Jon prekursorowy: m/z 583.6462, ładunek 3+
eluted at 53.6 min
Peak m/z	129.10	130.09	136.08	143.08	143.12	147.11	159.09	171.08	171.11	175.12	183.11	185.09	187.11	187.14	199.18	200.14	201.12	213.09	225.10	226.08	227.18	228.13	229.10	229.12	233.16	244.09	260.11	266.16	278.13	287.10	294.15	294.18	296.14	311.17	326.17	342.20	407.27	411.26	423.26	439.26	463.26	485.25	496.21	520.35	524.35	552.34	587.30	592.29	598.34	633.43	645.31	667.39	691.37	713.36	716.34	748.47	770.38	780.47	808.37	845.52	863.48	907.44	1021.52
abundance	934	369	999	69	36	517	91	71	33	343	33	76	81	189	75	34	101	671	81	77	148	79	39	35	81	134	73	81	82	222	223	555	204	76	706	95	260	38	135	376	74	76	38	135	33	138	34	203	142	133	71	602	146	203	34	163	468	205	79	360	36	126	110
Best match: ASHKYESTPDIILFK
P(correct): 99%
Alternative assignments: -
Modified residues: none; Elemental formula: C81H125N19O24; Explained intensity: 52%; Bond coverage: 10 of 14; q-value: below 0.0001
Assignments: immonium Y = 136.08, y1-H2O = 129.10, int. PDI = 326.17, y2 = 294.18, y1 = 147.11, int. PDII = 439.26, y1-NH3 = 130.09, y7 = 845.52, y3 = 407.27, b5^2 = 294.15, b3 = 296.14, y6 = 748.47, y7^2 = 423.26, y4 = 520.35, y5 = 633.43, int. DII = 342.20, b3-H2O = 278.13, b6 = 716.34, b5 = 587.30

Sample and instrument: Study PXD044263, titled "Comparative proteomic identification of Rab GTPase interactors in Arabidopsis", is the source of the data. Sample source (organism): Arabidopsis thaliana. Cleaved with trypsin. Which instrument? Q Exactive.